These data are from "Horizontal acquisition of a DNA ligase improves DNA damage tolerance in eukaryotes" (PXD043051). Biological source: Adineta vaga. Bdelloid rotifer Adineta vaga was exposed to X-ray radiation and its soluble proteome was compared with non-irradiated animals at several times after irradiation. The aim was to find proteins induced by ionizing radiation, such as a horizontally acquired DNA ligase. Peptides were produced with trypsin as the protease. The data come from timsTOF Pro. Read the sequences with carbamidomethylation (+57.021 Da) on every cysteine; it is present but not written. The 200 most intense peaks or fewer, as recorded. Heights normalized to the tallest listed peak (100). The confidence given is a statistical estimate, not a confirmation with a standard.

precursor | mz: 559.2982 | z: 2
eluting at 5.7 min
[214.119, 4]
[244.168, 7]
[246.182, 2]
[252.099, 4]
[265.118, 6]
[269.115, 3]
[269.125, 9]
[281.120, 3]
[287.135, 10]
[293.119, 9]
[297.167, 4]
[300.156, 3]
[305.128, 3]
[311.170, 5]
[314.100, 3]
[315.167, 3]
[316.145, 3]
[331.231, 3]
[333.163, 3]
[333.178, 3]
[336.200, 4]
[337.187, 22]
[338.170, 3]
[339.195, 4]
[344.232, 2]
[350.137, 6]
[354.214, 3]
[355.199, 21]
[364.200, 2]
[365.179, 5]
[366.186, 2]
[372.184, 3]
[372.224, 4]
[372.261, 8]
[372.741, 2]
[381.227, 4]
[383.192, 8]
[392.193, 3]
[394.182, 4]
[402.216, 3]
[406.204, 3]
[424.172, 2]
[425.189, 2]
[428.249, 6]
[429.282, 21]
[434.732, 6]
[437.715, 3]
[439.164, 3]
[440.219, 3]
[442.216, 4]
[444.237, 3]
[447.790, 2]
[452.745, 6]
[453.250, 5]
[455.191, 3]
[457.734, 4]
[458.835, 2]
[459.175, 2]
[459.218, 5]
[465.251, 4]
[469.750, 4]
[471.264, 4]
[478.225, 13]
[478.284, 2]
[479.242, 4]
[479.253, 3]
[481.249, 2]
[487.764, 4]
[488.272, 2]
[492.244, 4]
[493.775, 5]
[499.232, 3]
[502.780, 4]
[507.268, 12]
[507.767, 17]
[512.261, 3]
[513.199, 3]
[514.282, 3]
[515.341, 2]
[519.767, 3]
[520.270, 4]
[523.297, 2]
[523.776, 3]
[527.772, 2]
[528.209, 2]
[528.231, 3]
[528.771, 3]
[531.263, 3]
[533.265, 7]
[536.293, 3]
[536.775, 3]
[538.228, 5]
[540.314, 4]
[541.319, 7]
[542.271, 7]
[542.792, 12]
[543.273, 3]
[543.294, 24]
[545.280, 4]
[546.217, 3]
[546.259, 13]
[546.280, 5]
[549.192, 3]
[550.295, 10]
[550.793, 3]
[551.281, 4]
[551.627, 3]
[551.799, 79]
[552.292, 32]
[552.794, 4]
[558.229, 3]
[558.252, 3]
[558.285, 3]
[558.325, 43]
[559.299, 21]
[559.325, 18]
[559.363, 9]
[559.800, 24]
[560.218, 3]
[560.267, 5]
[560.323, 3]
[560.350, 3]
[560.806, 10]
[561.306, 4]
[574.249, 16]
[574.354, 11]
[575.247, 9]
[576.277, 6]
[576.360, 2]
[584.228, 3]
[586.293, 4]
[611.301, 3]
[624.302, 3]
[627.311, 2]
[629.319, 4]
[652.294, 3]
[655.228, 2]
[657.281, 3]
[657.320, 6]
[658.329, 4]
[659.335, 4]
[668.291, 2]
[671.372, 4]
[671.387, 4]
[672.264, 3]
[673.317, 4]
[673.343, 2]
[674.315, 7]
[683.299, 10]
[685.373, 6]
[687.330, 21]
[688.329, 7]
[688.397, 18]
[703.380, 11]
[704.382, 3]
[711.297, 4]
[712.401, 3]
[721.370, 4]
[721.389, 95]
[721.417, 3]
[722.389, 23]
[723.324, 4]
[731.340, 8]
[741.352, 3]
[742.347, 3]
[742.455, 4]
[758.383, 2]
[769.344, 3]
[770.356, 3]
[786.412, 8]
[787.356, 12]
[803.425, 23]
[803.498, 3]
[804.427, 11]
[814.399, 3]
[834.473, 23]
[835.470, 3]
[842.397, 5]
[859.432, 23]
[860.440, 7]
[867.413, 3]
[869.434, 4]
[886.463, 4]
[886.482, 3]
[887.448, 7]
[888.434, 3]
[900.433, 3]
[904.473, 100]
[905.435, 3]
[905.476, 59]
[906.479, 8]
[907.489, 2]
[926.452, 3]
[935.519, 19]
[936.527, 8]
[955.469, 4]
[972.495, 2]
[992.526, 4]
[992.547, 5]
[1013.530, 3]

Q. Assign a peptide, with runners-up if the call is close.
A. NVTDNKDIAK [confident]

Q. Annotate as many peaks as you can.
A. y3 at 331.231, y5 at 574.354, y6 at 688.397, y7 at 803.425, y7++ at 402.216, y8 at 904.473, b2 at 214.119, b3 at 315.167, b7 at 787.356, b7++ at 394.182, b8 at 900.433, y4-H2O at 428.249, y6-NH3 at 671.372, y8-H2O at 886.463, y8-NH3 at 887.448, b7-H2O at 769.344, b8-NH3++ at 442.216, parent-H2O++ at 550.295, internal-DIA at 300.156, internal-TDNK at 459.218, parent-H2O++ isotope at 550.793, y7 isotope at 804.427, y8 isotope at 905.476, y8 2nd isotope at 906.479, y8 3rd isotope at 907.489

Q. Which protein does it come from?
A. AAA+ ATPase domain-containing protein (XAT740_LOCUS13847, A0A814HN76, Adineta ricciae), residues 1191 to 1200; number of other genes with the same peptide: 2.

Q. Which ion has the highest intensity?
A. The signal at m/z 904.473 is annotated y8: the last 8 residues (TDNKDIAK), charge 1+.

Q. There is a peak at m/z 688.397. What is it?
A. You are looking at y6 at m/z 688.397, which corresponds to the last 6 residues (NKDIAK), charge 1+.